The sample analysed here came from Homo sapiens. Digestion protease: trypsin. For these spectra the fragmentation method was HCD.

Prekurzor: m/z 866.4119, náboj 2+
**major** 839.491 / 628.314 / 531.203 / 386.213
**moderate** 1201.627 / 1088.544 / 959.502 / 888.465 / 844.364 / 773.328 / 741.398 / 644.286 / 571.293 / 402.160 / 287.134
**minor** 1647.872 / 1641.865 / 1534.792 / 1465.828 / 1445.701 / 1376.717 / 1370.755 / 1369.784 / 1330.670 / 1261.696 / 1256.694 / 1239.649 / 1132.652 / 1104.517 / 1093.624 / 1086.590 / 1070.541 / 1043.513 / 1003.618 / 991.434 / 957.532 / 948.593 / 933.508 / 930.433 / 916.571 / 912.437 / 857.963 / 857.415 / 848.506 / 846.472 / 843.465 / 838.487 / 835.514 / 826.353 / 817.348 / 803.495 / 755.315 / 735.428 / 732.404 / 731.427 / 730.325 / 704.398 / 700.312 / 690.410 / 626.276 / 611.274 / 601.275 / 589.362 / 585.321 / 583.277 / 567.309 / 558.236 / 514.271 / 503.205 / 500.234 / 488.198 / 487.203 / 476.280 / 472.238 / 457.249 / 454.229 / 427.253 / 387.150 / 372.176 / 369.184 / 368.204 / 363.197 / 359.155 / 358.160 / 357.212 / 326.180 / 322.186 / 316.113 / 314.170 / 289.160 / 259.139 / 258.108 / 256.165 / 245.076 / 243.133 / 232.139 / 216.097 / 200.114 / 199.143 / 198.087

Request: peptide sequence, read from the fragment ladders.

The precursor ion at m/z 866.4119 carries charge 2+, so its neutral mass is 1730.809 Da.

For the y series, read from the C-terminus and start from water plus a proton (19.018):
y2 232.139: +213.121 = a gap that may be G + R, or N + V (this step gives no order)
y3 289.160: +57.021 = G
y4 386.213: +97.053 = P
y5 457.249: +71.036 = A
y6 514.271: +57.022 = G
y7 571.293: +57.022 = G
y8 628.314: +57.021 = G
y9 741.398: +113.084 = L/I
y10 888.465: +147.067 = F
y11 959.502: +71.037 = A
y12 1088.544: +129.042 = E
y13 1201.627: +113.083 = L/I
y14 1330.670: +129.043 = E
y15 1445.701: +115.031 = D
Between the last y ion and the whole peptide (MH+): 286.12 = unidentified residues

b series, read from the N-terminus, starting from a proton (1.007):
b2 216.097: +215.090 = a gap that may be N + T, or Q + S (this step gives no order)
b3 287.134: +71.037 = A
b4 402.160: +115.026 = D
b5 531.203: +129.043 = E
b6 644.286: +113.083 = L/I
b7 773.328: +129.042 = E
b8 844.364: +71.036 = A
b9 991.434: +147.070 = F
b10 1104.517: +113.083 = L/I

Together the steps give [215.090 Da]ADELEAFLGGGAPG[213.121 Da], with each open stretch written as its mass. Read L as L or I.

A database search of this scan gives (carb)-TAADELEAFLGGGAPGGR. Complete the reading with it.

215.090: (carb)-TA, 215.091 by calculation
213.121: GR, 213.123 by calculation
Its calculated mass is 1730.822 Da, and the precursor gives 1730.809.

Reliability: 0.99
Peak assignments: 232.14 y2; 289.16 y3; 386.21 y4; 457.25 y5; 514.27 y6; 571.29 y7; 628.31 y8; 741.40 y9; 888.47 y10; 959.50 y11; 1088.54 y12; 1201.63 y13; 1330.67 y14; 1445.70 y15; 216.10 b2; 287.13 b3; 402.16 b4; 531.20 b5; 644.29 b6; 773.33 b7; 844.36 b8; 991.43 b9; 1104.52 b10; 368.20 y4-H2O; 369.18 y4-NH3; 1070.54 y12-H2O; 198.09 b2-H2O; 626.28 b6-H2O; 755.32 b7-H2O; 826.35 b8-H2O; 259.14 a3; 503.21 a5; 857.42 parent-H2O^2; 243.13 internal EL; 245.08 internal DE; 258.11 internal AAD; 314.17 internal LEA; 316.11 internal ADE; 358.16 internal DEL; 372.18 internal ELE; 387.15 internal AADE; 487.20 internal DELE